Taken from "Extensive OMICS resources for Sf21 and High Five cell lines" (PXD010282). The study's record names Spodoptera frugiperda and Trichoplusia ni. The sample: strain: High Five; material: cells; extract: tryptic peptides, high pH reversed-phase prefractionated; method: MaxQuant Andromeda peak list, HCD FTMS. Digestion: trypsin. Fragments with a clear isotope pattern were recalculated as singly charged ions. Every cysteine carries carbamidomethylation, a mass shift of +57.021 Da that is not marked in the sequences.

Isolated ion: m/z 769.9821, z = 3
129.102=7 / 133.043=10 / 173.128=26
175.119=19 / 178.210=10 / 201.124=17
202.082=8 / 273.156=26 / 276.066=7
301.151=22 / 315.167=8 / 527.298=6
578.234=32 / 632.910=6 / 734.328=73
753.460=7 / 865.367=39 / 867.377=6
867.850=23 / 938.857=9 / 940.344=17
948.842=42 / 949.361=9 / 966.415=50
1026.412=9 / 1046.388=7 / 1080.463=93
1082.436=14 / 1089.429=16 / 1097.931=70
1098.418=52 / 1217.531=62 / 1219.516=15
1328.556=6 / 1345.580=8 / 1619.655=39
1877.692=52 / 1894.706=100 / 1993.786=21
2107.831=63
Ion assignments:
ion	m/z
y1 +R	175.119
y4 +NCE	578.234
y6 +GV	734.328
y7 +M	865.367
y8 +T	966.415
y9 +N	1080.463
y10 +H	1217.531
y11 +Q	1345.580
y13 +NC	1619.655
y14^2 +D	867.850
y15 +C	1894.706
y16 +V	1993.786
y18 +GG	2107.831
y19^2 +S	1097.931
b2 +IS	201.124
b4 +GG	315.167
y11-NH3	1328.556
y15-NH3	1877.692
y15-H2O^2	938.857
y19-NH3^2	1089.429
a2	173.128
int. SGG	202.082
int. CD	276.066
int. SGGV	301.151
immonium C(cam)	133.043
Plausible peptides:
  ISGGVCDNCQHNTMGVNCER (prob. 99%)
PTMs: only the fixed ones | Formula: C87H142N32O34S4 | Precursor mass error: -0.2 ppm | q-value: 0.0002 | Precursor neutral mass: 2306.924 Da | Residues whose order the peaks leave open: N8-C9, G15-V16, N17-E19